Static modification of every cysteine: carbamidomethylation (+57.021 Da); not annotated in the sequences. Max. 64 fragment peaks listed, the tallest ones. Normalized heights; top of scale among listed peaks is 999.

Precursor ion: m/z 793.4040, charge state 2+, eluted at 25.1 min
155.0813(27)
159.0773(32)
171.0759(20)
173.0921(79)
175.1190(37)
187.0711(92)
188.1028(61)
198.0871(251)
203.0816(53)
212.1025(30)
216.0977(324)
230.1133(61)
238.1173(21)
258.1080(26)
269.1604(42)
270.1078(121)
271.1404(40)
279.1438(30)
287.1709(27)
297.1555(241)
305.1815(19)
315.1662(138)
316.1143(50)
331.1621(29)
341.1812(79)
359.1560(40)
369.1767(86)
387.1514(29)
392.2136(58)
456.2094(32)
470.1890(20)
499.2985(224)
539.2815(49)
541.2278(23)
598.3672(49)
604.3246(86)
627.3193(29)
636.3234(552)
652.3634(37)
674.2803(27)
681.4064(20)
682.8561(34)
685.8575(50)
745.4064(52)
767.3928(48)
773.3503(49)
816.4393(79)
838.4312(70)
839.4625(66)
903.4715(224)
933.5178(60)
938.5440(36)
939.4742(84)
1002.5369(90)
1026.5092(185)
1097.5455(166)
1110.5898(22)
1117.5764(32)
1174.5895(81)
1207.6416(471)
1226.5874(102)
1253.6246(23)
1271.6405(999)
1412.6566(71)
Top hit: NTVPGDVSAM[Oxidation]VPGGIR (confidence 99%)
Modifications: oxidation on M10
Elemental formula: C66H112N20O23S
Theoretical neutral mass: 1584.7930 Da
Precursor error: +0.3 ppm
Share of listed intensity explained: 72%
Bond coverage: 11 of 15
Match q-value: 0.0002
Precursor neutral mass: 1584.793 Da
Residues the ladder does not order: N1-T2, P12-I15
Peak identities: y13 at 1271.6405, y13(2+) at 636.3234, y13-64 at 1207.6416, b2 at 216.0977, b2-18 at 198.0871, b3-18 at 297.1555, y5 at 499.2985, y9 at 903.4715, b3 at 315.1662, PGD internal at 270.1078, y10 at 1002.5369, VPGD internal at 369.1767, y13-64(2+) at 604.3246, y12 at 1174.5895, y8 at 816.4393, a2 at 188.1028, y7 at 745.4064, y14(2+) at 685.8575, y6 at 598.3672, GDVS internal at 359.1560, y1 at 175.1190, y10-64 at 938.5440, SA internal at 159.0773, PGDVS internal at 456.2094, y11 at 1117.5764, PGG internal at 212.1025, y13-18(2+) at 627.3193, PG internal at 155.0813, a3 at 287.1709, y13-18 at 1253.6246, y12-64 at 1110.5898, y7-64 at 681.4064

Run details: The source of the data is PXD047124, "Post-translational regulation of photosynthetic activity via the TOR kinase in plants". organism=Nicotiana benthamiana. Protease for the digest: trypsin. The instrument was Q Exactive, and the fragmentation method was HCD.